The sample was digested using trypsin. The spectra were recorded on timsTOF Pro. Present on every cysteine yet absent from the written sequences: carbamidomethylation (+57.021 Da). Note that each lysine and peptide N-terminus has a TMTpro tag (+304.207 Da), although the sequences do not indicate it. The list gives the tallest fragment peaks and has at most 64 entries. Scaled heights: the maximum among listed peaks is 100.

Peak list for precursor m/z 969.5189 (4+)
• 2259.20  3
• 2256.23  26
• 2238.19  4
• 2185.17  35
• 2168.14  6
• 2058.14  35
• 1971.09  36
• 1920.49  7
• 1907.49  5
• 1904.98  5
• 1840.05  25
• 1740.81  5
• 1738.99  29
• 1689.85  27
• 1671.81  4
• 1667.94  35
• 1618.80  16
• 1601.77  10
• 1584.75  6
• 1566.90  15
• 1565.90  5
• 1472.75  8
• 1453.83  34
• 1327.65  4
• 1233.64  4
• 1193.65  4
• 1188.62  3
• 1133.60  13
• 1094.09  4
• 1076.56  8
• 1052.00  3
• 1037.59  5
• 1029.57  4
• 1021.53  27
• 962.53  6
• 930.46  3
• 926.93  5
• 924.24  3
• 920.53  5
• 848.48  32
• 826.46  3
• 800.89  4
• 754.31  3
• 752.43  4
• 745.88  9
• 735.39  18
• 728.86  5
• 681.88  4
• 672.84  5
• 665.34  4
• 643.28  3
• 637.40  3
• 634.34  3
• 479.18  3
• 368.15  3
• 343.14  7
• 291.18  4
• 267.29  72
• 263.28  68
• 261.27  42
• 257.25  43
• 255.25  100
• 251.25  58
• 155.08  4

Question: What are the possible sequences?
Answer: NTNTINNGTQQQAQSMTATIKPGDDWK
Probability: 90%

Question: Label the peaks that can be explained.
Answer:
b3 634.34
y2 637.40
b4 735.39
y3 752.43
b5 848.48
y11++ 920.53
b6 962.53
y6 1021.53
y13++ 1029.57
b7 1076.56
b8 1133.60
y7 1453.83
b11-H2O 1472.75
y8 1566.90
b12-NH3 1601.77
b12 1618.80
y9 1667.94
b13-H2O 1671.81
b13 1689.85
y10 1738.99
y11 1840.05
y12 1971.09
y13 2058.14
y14-H2O 2168.14

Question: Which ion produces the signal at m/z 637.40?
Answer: The signal at m/z 637.40 corresponds to y2, namely the last 2 residues (WK), charge 1+.

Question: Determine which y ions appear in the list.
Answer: y2, y3, y6, y7, y8, y9, y10, y11, y12 and y13.

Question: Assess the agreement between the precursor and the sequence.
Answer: That is an error of +9.4 ppm, since the calculated m/z is 969.5098.

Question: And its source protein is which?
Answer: Probable ATP-dependent RNA helicase DDX6 (Ddx6, G3I5T3), residues 47 to 73.